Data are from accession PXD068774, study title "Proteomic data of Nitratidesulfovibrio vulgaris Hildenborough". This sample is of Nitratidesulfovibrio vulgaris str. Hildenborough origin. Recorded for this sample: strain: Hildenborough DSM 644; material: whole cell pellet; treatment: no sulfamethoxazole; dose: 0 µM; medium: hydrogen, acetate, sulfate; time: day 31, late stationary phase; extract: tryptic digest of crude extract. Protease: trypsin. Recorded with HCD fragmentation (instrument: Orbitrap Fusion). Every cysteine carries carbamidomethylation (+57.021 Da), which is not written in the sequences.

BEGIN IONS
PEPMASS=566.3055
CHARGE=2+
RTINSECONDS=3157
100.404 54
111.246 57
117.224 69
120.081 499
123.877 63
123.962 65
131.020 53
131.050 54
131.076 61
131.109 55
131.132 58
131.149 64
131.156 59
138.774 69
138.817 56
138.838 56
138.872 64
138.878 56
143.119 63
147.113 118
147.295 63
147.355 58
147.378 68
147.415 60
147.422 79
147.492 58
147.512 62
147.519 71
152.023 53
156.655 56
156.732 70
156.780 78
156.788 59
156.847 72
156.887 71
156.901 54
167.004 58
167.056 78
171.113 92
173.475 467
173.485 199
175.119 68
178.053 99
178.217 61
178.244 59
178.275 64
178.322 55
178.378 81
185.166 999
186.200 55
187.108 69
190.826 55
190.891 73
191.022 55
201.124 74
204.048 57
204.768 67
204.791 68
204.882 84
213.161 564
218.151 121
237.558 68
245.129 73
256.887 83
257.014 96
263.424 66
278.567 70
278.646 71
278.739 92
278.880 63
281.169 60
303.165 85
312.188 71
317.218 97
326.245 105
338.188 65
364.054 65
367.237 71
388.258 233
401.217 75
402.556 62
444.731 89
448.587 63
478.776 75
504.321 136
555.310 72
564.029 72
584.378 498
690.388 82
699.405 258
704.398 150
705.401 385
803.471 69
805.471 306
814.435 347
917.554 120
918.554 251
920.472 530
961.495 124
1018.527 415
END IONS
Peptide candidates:
* LGFDDPVAVAK (confidence 99%)
Modifications: none | Elemental formula: C52H82N12O16 | Calculated mass: 1130.5972 Da | Error: -0.6 ppm | Intensity explained: 25% | From protein: Large ribosomal subunit protein uL10 (rplJ, Q727C9) | Location: 82-92 | Species: Nitratidesulfovibrio vulgaris | Measured neutral mass: 1130.596 Da | Specificity: one end was not made by the enzyme | Order taken from the database: P6-V7
Annotated peaks:
120.081 → F immonium
143.119 → a2
147.113 → y1
171.113 → b2
201.124 → y2-NH3
218.151 → y2
317.218 → y3
367.237 → int PVAV
388.258 → y4
584.378 → y6
699.405 → y7
814.435 → y8
961.495 → y9
1018.527 → y10